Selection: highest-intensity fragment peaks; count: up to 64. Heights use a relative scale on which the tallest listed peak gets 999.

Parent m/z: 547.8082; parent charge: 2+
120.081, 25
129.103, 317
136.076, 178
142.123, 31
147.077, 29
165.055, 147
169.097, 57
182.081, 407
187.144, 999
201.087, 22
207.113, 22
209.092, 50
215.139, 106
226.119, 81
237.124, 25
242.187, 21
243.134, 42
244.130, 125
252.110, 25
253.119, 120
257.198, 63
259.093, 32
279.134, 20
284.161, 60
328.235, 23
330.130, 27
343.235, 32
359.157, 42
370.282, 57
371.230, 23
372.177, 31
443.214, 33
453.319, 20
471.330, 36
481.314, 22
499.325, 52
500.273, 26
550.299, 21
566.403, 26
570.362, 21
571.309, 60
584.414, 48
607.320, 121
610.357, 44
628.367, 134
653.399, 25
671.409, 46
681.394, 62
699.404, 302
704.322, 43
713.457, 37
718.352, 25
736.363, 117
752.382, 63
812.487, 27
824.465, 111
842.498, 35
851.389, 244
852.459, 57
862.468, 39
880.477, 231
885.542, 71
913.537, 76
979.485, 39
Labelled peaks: {"y1": 182.081, "y2": 253.119, "y6": 752.382, "y7": 880.477, "b2": 215.139, "b3": 343.235, "b4": 471.330, "b5": 584.414, "b6": 713.457, "b7": 842.498, "b8": 913.537, "y7-18": 862.468, "b4-18": 453.319, "b5-18": 566.403, "a2": 187.144, "a8": 885.542, "EA internal": 201.087, "IK internal": 242.187, "IE internal": 243.134, "KK internal": 257.198, "EE internal": 259.093, "EEA internal": 330.130, "IKK internal": 370.282, "KIE internal": 371.230, "IEE internal": 372.177, "IEEA internal": 443.214, "KKIE internal": 499.325, "KIEE internal": 500.273, "immonium Y": 136.076}
Best candidate: TIKKIEEAY (99%)
PTMs: none
Chemical formula: C50H83N11O16
Calculated mass: 1093.6019 Da
Precursor mass error: -0.1 ppm
Intensity explained: 53%
Precursor neutral mass: 1093.602 Da
Termini: one end was not made by the enzyme
Order not shown by the fragments: T1-I2

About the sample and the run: The sample comes from Caenorhabditis elegans. Recorded for this sample: strain: syp-4::ha(ie29); gfp::cosa-1(meIs8); genotype: HA-tagged SYP-4, GFP-tagged COSA-1; material: meiotic nuclei from germline; time: young adult (48 hours after L1); medium: peptone-enriched nematode growth medium with E. coli OP50; treatment: bait: anti-HA antibody (SYP-4::HA); extract: anti-HA immunoprecipitation, in-gel digestion. The protein sample was treated with chymotrypsin for digestion.